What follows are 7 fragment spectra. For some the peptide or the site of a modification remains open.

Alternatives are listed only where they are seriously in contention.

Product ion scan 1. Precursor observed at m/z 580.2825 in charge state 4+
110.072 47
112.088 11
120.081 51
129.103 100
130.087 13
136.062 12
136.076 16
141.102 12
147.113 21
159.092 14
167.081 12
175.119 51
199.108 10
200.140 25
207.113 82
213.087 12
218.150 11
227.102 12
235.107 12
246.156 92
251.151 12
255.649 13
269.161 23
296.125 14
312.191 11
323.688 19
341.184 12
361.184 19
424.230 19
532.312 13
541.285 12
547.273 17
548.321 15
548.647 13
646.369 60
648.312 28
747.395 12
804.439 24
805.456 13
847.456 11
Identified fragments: y2 246.156, a2 207.113, y1 175.119, Imm-F 120.081, y5 648.312, y3 361.184, Imm-W 159.092, b2 235.107, b10-H3PO4++ 541.285, Imm-R-NH3 112.088
Top hit: SFSS[Phospho]PRPPRSPPPTVTWDAR, probability 40%; or SFSSPRPPRS[Phospho]PPPTVTWDAR, probability 35%; or SFS[Phospho]SPRPPRSPPPTVTWDAR, probability 15%
These differ only in where the modification sits.
Protein: G-protein coupled receptors family 2 profile 2 domain-containing protein (NCU03253, Q7SEH4); Neutral mass: 2317.101 Da

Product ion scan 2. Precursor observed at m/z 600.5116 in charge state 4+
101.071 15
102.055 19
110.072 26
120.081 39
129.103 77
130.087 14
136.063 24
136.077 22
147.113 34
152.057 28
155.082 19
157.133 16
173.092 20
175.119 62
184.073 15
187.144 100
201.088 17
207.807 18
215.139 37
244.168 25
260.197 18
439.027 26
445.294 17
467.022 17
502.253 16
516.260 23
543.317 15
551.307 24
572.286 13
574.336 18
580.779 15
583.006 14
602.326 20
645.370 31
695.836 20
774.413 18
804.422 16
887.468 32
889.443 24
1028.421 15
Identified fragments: y1 175.119, y6 645.370, y8 889.443, y10++ 516.260, Imm-E 102.055, y7 774.413, y5 574.336, y4 445.294, b10-H3PO4 1028.421, y11++ 580.779
Top hit: KDAVEDS[Phospho]DDAIEAADEAEAAKR, probability 90%
Mods: phosphorylation on S7; Protein: Peroxisomal ATPase PEX1 (NCU01809, Q1K540); Neutral mass: 2398.017 Da

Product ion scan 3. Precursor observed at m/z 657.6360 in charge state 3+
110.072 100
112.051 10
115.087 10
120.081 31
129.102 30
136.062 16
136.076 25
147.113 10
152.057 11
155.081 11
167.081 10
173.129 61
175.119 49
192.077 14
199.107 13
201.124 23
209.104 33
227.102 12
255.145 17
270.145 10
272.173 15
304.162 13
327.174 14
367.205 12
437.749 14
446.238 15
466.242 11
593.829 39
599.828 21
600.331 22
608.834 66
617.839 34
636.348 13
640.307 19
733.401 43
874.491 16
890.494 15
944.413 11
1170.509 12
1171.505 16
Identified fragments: Imm-H 110.072, y1 175.119, y7 733.401, Imm-F 120.081, y6 636.348, y7++ 367.205, y4 466.242
Top hit: S[Phospho]GHSSASGSSLSLPGLSFGR, probability 15%; or SGHSS[Phospho]ASGSSLSLPGLSFGR, probability 10%; or SGHS[Phospho]SASGSSLSLPGLSFGR, probability 10%; or SGHSSASGSS[Phospho]LSLPGLSFGR, probability 10%
These differ only in where the modification sits.
Neutral mass: 1969.886 Da

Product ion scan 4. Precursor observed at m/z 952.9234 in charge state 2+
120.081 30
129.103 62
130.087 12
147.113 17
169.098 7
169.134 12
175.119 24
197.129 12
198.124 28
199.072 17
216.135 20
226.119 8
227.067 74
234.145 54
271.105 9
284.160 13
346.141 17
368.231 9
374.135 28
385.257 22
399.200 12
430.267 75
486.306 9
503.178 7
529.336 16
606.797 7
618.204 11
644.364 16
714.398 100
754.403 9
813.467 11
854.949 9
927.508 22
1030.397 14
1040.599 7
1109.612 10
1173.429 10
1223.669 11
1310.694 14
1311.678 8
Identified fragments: y6 714.398, y1 175.119, y3 385.257, y8 927.508, y12-H3PO4 1310.694, b4-H3PO4 399.200, y7 813.467, y11-H3PO4 1223.669, b10-H2O 1173.429, y10-H3PO4 1109.612, y3-NH3 368.231, b3-H3PO4 271.105, y4 486.306, y9 1040.599
Top hit: S[Phospho]NSKSNS[Phospho]INVPMTPIR, probability 60%; or SNS[Phospho]KSNS[Phospho]INVPMTPIR, probability 30%
These differ only in where the modification sits.
Protein: Calcium-transporting ATPase (nca-2, Q1K6I5); Neutral mass: 1903.832 Da

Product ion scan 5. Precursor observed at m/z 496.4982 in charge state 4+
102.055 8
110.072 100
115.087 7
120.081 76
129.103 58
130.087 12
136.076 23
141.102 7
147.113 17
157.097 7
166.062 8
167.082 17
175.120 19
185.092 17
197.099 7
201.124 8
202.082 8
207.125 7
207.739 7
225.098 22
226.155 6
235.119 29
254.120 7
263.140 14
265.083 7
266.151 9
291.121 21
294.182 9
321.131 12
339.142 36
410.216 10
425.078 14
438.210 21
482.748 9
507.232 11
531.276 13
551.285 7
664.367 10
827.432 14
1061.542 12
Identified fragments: Imm-H 110.072, Imm-F 120.081, y1-H2O 129.103, b3 339.142, internal-PH 235.119, Imm-Y 136.076, b2 225.098, b4 438.210, internal-PS 185.092, y1 147.113, internal-PS-H2O 167.082, y6 827.432, y8++ 531.276, b3-H2O 321.131, y1-NH3 130.087, y8 1061.542, b5-H2O 507.232, y5 664.367, a4 410.216, y2 294.182, y7++ 482.748, Imm-E 102.055, internal-SN 202.082, y4 551.285, internal-PH-CO 207.125, internal-PS-CO 157.097, b5-H2O++ 254.120
Top hit: HSNVSNPSVPHYLEQFK, probability 99%
Mods: none; Protein: STF2-like protein (NCU04314, Q7S7L2); Neutral mass: 1981.964 Da

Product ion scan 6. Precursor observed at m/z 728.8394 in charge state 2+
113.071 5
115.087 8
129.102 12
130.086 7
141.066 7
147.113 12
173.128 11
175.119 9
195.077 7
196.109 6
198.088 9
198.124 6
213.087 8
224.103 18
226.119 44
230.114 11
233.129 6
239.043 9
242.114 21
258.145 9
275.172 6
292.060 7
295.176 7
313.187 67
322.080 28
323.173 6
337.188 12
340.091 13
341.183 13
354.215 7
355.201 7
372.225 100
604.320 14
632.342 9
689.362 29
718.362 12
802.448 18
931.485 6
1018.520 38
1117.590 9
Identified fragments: y3 372.225, internal-PQ 226.119, y9 1018.520, y6 689.362, b3-H2O 322.080, b3-H3PO4 242.114, y7 802.448, b4-H3PO4 341.183, b3 340.091, y1-H2O 129.102, y1 147.113, y5 632.342, y10 1117.590, b2 239.043, y2-NH3 258.145, y1-NH3 130.086, b2-H3PO4 141.066, y3-H2O 354.215, y3-NH3 355.201, y8 931.485, y2 275.172, internal-PQ-CO 198.124
Top hit: S[Phospho]ATVSELGPYPQK, probability 98%
Mods: phosphorylation on S1; Protein: Transcription factor MST12 (pp-1, Q1K623); Neutral mass: 1455.664 Da

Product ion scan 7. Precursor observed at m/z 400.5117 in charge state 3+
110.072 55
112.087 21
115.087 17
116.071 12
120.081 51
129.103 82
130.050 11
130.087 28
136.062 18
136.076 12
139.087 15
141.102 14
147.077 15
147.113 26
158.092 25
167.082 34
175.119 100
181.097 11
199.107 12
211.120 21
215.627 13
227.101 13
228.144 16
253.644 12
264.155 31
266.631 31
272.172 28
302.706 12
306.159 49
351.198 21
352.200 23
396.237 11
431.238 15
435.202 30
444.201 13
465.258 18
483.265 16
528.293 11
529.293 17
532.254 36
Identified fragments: y1 175.119, y2 306.159, y4 532.254, y4++ 266.631, y3 435.202, y1-NH3 158.092, b2-NH3 211.120, Imm-R-NH3 112.087, b2 228.144, b5-H2O 483.265, b4-H2O 396.237
Top hit: ARVSSS[Phospho]PEMR, probability 55%; or ARVS[Phospho]SSPEMR, probability 25%; or ARVSS[Phospho]SPEMR, probability 20%
These differ only in where the modification sits.
Protein: DNA repair protein Rtt107 (NCU03924, Q1K5Z2); Neutral mass: 1198.513 Da

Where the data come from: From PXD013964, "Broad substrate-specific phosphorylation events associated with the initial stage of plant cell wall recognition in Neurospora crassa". The sample is from Neurospora crassa. Digestion enzyme: trypsin. Mass spectrometer used: Q Exactive.